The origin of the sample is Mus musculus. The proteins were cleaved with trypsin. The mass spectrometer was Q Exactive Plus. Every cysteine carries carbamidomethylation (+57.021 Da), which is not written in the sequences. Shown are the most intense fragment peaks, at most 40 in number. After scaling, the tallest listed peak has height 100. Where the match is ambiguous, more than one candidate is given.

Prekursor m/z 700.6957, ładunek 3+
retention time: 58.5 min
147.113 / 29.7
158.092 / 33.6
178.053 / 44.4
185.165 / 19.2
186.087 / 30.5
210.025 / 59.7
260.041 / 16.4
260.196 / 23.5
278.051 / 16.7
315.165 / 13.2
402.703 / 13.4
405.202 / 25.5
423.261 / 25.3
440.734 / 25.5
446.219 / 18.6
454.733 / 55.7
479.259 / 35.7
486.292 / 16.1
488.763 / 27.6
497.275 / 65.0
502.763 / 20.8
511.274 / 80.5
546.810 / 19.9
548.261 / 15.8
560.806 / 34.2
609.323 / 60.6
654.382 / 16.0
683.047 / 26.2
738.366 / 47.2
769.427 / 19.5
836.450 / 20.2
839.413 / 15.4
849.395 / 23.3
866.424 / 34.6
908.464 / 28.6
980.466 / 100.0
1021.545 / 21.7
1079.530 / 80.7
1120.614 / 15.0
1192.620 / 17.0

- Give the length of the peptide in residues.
  Peptide length = 18 residues.

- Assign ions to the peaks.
  147.113 = y_1, 158.092 = a_2, 186.087 = b_2, 260.196 = y_2, 315.165 = internal ADK, 405.202 = b_7++, 423.261 = y_3, 446.219 = b_8-NH3++, 454.733 = b_8++, 502.763 = b_9-NH3++, 511.274 = b_9++, 548.261 = b_5-H2O, 560.806 = b_10++, 609.323 = y_5, 738.366 = y_6, 839.413 = b_15++, 849.395 = y_7-NH3, 866.424 = y_7, 908.464 = b_8, 980.466 = y_8, 1021.545 = b_9, 1079.530 = y_9, 1120.614 = b_10, 1192.620 = y_10

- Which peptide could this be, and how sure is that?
  NADKHKDVIVNQEGEYIK (0.99)

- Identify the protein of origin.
  Isoform 2 of Echinoderm microtubule-associated protein-like 4 (Eml4, Q3UMY5-2), residues 153 to 170.

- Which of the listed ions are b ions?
  b2, b7, b8, b9, b10 and b15.